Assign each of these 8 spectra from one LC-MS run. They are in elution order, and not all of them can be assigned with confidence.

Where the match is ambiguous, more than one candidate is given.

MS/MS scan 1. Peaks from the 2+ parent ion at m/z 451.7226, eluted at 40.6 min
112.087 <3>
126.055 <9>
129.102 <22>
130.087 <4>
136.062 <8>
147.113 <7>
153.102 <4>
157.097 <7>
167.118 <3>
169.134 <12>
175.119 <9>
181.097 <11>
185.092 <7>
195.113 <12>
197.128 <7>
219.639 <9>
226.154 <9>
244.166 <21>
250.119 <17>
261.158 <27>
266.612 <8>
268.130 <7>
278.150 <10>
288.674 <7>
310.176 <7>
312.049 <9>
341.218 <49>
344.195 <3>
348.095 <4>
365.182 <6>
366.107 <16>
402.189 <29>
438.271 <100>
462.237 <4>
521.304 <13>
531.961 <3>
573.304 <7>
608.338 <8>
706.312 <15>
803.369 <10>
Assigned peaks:
m/z 147.113: y1 +K
m/z 244.166: y2 +P
m/z 341.218: y3 +P
m/z 438.271: y4 +P
m/z 219.639: y4^2
m/z 706.312: y6 +ST(ph)
m/z 803.369: y7 +P
m/z 402.189: y7^2
m/z 197.128: b2 +VP
m/z 129.102: y1-H2O
m/z 130.087: y1-NH3
m/z 226.154: y2-H2O
m/z 521.304: y5-H3PO4
m/z 261.158: y5-H3PO4^2
m/z 608.338: y6-H3PO4
m/z 169.134: a2
m/z 157.097: PS-CO internal
m/z 167.118: PP-CO internal
m/z 185.092: PS internal
m/z 195.113: PP internal
m/z 348.095: PST(ph)-H2O internal
m/z 366.107: PST(ph) internal
Interpretation: VPST(ph)PPPK, probability 95%; alternatively VPS(ph)TPPPK, probability 5%
Same sequence; the site is what is uncertain.
Modifications: phosphorylation on T4 | Monoisotopic mass: 901.4310 Da | Error: -0.4 ppm

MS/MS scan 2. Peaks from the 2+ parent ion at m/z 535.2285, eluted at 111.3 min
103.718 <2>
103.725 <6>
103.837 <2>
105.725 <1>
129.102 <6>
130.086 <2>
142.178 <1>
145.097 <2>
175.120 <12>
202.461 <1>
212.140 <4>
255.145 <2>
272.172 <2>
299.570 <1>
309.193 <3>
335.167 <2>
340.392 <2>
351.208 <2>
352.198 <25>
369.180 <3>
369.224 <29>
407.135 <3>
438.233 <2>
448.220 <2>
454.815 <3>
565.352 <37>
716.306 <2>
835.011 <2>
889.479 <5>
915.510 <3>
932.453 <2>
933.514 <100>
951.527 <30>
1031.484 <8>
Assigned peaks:
m/z 175.120: y1 +R
m/z 272.172: y2 +P
m/z 369.224: y3 +P
m/z 565.352: y5 +PV
m/z 255.145: y2-NH3
m/z 352.198: y3-NH3
m/z 407.135: b4-H3PO4
Interpretation: AT(ph)AT(ph)PVPPR, probability 99%
Modifications: phosphorylation on T2 and phosphorylation on T4 | Monoisotopic mass: 1068.4406 Da | Error: +1.7 ppm

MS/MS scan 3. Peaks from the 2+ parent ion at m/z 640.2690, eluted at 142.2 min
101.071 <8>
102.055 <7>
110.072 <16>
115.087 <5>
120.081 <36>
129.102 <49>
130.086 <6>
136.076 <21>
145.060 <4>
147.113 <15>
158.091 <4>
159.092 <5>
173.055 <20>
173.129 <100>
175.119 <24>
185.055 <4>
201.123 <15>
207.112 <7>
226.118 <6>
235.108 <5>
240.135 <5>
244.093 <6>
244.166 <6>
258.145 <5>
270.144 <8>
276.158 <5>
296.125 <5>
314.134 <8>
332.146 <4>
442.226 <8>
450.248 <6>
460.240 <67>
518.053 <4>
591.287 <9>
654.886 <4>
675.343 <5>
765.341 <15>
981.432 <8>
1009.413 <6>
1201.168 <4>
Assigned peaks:
m/z 147.113: y1 +K
m/z 276.158: y2 +E
m/z 460.240: y4 +PS
m/z 591.287: y5 +M
m/z 765.341: y7 +SS
m/z 201.123: b2 +TV
m/z 129.102: y1-H2O
m/z 130.086: y1-NH3
m/z 258.145: y2-H2O
m/z 442.226: y4-H2O
m/z 981.432: y9-H3PO4
m/z 270.144: b3-H3PO4
m/z 173.129: a2
m/z 207.112: FS-CO internal
m/z 235.108: FS internal
m/z 296.125: PSE-H2O internal
m/z 314.134: PSE internal
m/z 102.055: imm(E)
m/z 120.081: imm(F)
Interpretation: TVS(ph)FSSMPSEK, probability 98%
Modifications: phosphorylation on S3 | Monoisotopic mass: 1278.5203 Da | Error: +2.4 ppm

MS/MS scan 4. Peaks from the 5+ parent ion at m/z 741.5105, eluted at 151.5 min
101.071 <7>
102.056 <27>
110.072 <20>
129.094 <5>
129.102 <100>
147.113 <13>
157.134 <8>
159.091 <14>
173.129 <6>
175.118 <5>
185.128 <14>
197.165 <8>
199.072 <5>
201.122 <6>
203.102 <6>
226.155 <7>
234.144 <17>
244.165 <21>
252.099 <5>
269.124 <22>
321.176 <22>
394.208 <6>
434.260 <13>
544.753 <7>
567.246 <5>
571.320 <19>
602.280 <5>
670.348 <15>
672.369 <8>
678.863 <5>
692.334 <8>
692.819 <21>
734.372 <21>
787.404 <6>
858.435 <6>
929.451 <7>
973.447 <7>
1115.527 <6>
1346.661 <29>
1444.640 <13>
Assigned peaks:
m/z 147.113: y1 +K
m/z 234.144: y2 +S
m/z 321.176: y3 +S
m/z 434.260: y4 +L
m/z 571.320: y5 +H
m/z 672.369: y6 +T
m/z 544.753: y9^2 +DDW
m/z 670.348: b12^2
m/z 734.372: b13^2 +Q
m/z 973.447: b17^2
m/z 129.102: y1-H2O
m/z 101.071: imm(Q)
m/z 102.056: imm(E)
m/z 110.072: imm(H)
m/z 159.091: imm(W)
Interpretation: KIALESEGRPEEQM(ox)ESDNC(cam)S(ph)GGDDDWTHLSSK, probability 75%; alternatively KIALESEGRPEEQM(ox)ES(ph)DNC(cam)SGGDDDWTHLSSK, probability 15%
Same sequence; the site is what is uncertain.

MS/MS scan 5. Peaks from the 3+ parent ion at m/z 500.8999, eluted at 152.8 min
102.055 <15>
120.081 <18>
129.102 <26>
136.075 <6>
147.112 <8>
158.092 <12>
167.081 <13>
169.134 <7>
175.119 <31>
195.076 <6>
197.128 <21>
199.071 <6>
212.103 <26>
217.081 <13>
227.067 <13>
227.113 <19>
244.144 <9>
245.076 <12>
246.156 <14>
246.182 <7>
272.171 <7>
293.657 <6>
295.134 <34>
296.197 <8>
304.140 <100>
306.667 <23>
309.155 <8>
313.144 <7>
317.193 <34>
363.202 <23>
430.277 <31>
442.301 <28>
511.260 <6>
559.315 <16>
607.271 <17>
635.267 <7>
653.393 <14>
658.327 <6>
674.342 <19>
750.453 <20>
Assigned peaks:
m/z 175.119: y1 +R
m/z 246.156: y2 +A
m/z 317.193: y3 +A
m/z 430.277: y4 +L
m/z 559.315: y5 +E
m/z 674.342: y6 +D
m/z 244.144: b2 +SR
m/z 158.092: y1-NH3
m/z 227.113: b2-NH3
m/z 511.260: b5-H3PO4
m/z 658.327: b6-H3PO4
m/z 102.055: imm(E)
m/z 120.081: imm(F)
Interpretation: SRPTS(ph)FADELAAR, probability 60%; alternatively SRPT(ph)SFADELAAR, probability 35%
Same sequence; the site is what is uncertain.

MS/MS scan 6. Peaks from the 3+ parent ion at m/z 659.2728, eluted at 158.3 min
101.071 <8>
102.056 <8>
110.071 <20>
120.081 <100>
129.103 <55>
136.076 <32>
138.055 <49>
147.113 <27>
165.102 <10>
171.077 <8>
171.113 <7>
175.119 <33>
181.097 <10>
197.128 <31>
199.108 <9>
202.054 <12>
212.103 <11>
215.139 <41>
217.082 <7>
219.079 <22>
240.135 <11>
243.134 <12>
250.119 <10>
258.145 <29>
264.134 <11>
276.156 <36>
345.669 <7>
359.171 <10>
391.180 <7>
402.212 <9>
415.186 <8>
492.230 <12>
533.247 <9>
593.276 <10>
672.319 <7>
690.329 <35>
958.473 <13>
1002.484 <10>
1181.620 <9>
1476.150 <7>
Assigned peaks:
m/z 147.113: y1 +K
m/z 276.156: y2 +E
m/z 391.180: y3 +D
m/z 492.230: y4 +T
m/z 593.276: y5 +T
m/z 690.329: y6 +P
m/z 345.669: y6^2
m/z 243.134: b2 +EL
m/z 129.103: y1-H2O
m/z 258.145: y2-H2O
m/z 672.319: y6-H2O
m/z 102.056: a1
m/z 215.139: a2
m/z 171.113: PT-CO internal
m/z 181.097: PT-H2O internal
m/z 199.108: PT internal
m/z 212.103: NP internal
m/z 217.082: TD internal
m/z 101.071: imm(Q)
m/z 120.081: imm(F)
Interpretation: ELFQT(ph)PC(cam)TDNPTTDEK, probability 75%; alternatively ELFQTPC(cam)T(ph)DNPTTDEK, probability 10%
Same sequence; the site is what is uncertain.

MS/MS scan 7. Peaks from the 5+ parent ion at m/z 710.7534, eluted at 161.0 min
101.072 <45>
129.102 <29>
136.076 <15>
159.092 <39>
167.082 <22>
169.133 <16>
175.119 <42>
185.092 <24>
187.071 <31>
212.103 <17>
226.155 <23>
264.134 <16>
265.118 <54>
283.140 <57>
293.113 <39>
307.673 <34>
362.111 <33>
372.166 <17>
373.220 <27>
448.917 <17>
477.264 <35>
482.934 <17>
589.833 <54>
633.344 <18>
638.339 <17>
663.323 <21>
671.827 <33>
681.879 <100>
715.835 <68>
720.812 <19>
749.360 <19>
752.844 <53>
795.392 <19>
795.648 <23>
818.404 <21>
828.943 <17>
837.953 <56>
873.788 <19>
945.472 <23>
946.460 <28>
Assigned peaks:
m/z 175.119: y1 +R
m/z 307.673: y5^2
m/z 477.264: y8^2 +PLE
m/z 589.833: y10^2 +PK
m/z 633.344: y11^2 +S
m/z 681.879: y12^2 +P
m/z 837.953: y15^2 +PNT
m/z 873.788: y24^3
m/z 372.166: b3 +WGQ
m/z 828.943: y15-H2O^2
m/z 283.140: GQP internal
m/z 362.111: PPS(ph) internal
m/z 101.072: imm(Q)
m/z 159.092: imm(W)
Interpretation: WGQPPS(ph)PTPVPRPPDADPNTPSPKPLEGRPER, probability 55%; alternatively WGQPPSPT(ph)PVPRPPDADPNTPSPKPLEGRPER, probability 30%
Same sequence; the site is what is uncertain.

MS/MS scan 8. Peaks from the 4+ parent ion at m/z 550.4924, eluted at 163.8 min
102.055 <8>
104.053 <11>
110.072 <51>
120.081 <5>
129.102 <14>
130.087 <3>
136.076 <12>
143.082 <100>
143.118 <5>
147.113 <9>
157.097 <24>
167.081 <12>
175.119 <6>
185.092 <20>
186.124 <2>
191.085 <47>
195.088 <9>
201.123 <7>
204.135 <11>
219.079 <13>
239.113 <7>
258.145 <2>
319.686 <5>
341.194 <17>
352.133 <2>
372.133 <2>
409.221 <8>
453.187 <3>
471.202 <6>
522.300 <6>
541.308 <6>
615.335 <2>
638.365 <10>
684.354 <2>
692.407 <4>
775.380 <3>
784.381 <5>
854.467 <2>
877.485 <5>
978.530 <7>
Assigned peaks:
m/z 147.113: y1 +K
m/z 204.135: y2 +G
m/z 341.194: y3 +H
m/z 541.308: y5 +SL
m/z 638.365: y6 +P
m/z 319.686: y6^2
m/z 219.079: b2 +SM
m/z 129.102: y1-H2O
m/z 130.087: y1-NH3
m/z 186.124: y2-H2O
m/z 877.485: y9-H3PO4
m/z 978.530: y10-H3PO4
m/z 784.381: y15-H3PO4^2
m/z 191.085: a2
m/z 157.097: PS-CO internal
m/z 167.081: PS-H2O internal
m/z 185.092: PS internal
m/z 195.088: HG internal
m/z 201.123: TV internal
m/z 239.113: TH internal
m/z 352.133: MGY internal
m/z 471.202: MTHT internal
m/z 104.053: imm(M)
m/z 110.072: imm(H)
m/z 136.076: imm(Y)
Interpretation: SMPSMGYMTHTVS(ph)APSLHGK, probability 85%; alternatively SMPSMGYMTHT(ph)VSAPSLHGK, probability 5%
Same sequence; the site is what is uncertain.
Modifications: phosphorylation on S13 | Monoisotopic mass: 2197.9360 Da | Error: +2.0 ppm

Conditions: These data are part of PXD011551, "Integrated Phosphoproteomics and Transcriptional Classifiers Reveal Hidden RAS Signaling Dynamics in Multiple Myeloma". Organism: Homo sapiens. The sample: health: multiple myeloma; strain: MM.1S; extract: phosphopeptide enrichment (Fe3+-IMAC). Cleavage enzyme: trypsin. Tandem mass spectra were obtained on Q Exactive Plus by means of HCD fragmentation.